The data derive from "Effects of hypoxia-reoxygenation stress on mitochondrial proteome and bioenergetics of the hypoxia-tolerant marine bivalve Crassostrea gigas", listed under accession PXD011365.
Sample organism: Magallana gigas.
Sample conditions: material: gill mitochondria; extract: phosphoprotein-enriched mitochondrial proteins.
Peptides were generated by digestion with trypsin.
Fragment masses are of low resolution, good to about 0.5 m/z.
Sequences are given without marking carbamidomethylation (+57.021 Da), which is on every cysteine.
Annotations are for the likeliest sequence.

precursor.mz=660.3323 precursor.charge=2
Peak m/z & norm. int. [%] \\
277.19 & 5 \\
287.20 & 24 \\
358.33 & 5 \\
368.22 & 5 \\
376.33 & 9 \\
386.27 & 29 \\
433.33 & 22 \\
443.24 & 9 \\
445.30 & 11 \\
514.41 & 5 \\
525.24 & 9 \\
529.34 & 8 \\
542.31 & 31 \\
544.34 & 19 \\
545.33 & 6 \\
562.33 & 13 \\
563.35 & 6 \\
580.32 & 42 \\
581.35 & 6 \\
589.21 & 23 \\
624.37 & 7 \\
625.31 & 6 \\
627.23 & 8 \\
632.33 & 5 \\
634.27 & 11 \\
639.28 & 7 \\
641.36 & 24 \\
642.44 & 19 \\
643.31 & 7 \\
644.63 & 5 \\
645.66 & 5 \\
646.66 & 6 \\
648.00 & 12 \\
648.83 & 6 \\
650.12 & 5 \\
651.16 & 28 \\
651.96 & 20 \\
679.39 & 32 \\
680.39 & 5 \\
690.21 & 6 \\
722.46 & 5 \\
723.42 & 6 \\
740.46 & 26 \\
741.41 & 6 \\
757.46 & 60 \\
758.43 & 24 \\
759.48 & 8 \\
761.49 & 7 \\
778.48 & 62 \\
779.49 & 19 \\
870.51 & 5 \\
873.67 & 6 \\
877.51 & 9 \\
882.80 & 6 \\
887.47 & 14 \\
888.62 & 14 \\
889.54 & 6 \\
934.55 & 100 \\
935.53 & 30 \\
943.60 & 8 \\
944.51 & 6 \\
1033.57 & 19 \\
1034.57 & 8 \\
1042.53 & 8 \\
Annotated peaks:
376.33  y_3 +NDK
562.33  y_5 +DA
778.48  y_7 +SE
934.55  y_8 +R
386.27  b_4
542.31  b_5 +R
873.67  b_8 +SED
544.34  y_5-H2O
761.49  y_7-NH3
368.22  b_4-H2O
525.24  b_5-NH3
740.46  b_7-H2O
514.41  a_5
563.35  y_5 M+1
779.49  y_7 M+1
935.53  y_8 M+1
Candidate: GKSIRSEDANDK
Probability correct: 0.65
Neutral mass: 1318.650 Da